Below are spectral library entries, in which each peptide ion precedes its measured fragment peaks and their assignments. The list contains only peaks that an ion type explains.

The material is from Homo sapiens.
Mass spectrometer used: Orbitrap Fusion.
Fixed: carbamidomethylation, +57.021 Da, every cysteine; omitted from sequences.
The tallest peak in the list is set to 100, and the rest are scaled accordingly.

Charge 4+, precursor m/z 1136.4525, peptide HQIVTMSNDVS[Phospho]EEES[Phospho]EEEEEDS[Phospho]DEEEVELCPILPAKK
| 129.100 | 16 | = y1-H2O
| 201.121 | 8 | = internal VT
| 229.115 | 8 | = internal EV
| 241.079 | 16 | = internal EE-H2O
| 249.094 | 10 | = b2-NH3
| 259.089 | 15 | = internal EE
| 266.121 | 32 | = b2
| 275.204 | 11 | = y2
| 297.188 | 16 | = internal PAK
| 317.106 | 7 | = internal SND
| 361.192 | 11 | = b3-H2O
| 370.120 | 7 | = internal EEE-H2O
| 371.169 | 7 | = internal LCP
| 379.203 | 23 | = b3
| 383.758 | 10 | = y7 2+
| 388.129 | 7 | = internal EEE
| 443.291 | 100 | = y4
| 463.772 | 11 | = y8 2+
| 478.270 | 44 | = b4
| 556.373 | 28 | = y5
| 561.306 | 12 | = b5-H2O
| 579.316 | 18 | = b5
| 584.832 | 8 | = y10 2+
| 662.291 | 13 | = b12-H3PO4 2+
| 692.342 | 13 | = b6-H2O
| 710.355 | 24 | = b6
| 726.812 | 11 | = b13-H3PO4 2+
| 766.505 | 75 | = y7
| 779.369 | 9 | = b7-H2O
| 797.382 | 11 | = b7
| 911.419 | 14 | = b8
| 926.530 | 34 | = y8
| 1026.444 | 37 | = b9
| 1039.620 | 11 | = y9
| 1107.509 | 11 | = b10-H2O
| 1125.508 | 16 | = b10
| 1168.649 | 18 | = y10
| 1194.526 | 9 | = b11-H3PO4
| 1323.565 | 8 | = b12-H3PO4
ID confidence: very high, 99%